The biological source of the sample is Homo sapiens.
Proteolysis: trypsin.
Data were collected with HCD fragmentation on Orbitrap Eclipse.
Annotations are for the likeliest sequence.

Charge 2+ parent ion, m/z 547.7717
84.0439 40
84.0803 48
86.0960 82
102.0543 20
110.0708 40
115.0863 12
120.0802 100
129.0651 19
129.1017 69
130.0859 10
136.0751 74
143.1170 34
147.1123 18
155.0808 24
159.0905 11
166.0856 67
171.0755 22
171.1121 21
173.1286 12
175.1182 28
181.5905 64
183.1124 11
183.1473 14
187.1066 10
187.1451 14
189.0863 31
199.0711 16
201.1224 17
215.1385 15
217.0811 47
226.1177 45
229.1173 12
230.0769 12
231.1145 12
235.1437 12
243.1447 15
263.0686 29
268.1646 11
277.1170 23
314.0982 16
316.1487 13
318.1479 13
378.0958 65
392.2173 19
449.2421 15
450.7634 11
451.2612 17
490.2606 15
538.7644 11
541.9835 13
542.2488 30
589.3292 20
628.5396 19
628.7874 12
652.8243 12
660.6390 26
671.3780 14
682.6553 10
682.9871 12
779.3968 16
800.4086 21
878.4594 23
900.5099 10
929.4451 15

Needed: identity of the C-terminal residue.
Phenylalanine, written F.

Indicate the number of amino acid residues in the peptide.
Peptide length = 9 residues.

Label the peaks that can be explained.
| m/z | ion |
|---|---|
| 166.0856 | y1 +F |
| 779.3968 | y6 |
| 878.4594 | y7 +V |
| 217.0811 | b2 +TD |
| 316.1487 | b3 +V |
| 671.3780 | b6 +NKI |
| 800.4086 | b7 +E |
| 929.4451 | b8 +E |
| 277.1170 | y2-H2O |
| 199.0711 | b2-H2O |
| 189.0863 | a2 |
| 538.7644 | precursor-H2O++ |
| 84.0439 | immonium E-H2O |
| 84.0803 | immonium K-NH3 |
| 86.0960 | immonium L/I |
| 102.0543 | immonium E |
| 120.0802 | immonium F |

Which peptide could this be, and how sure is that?
1) TDVNKIEEF (firm)

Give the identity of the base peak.
Assignment for m/z 120.0802: immonium F, i.e. the immonium ion of phenylalanine.

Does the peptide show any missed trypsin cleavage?
1, on the C-terminal side of K5.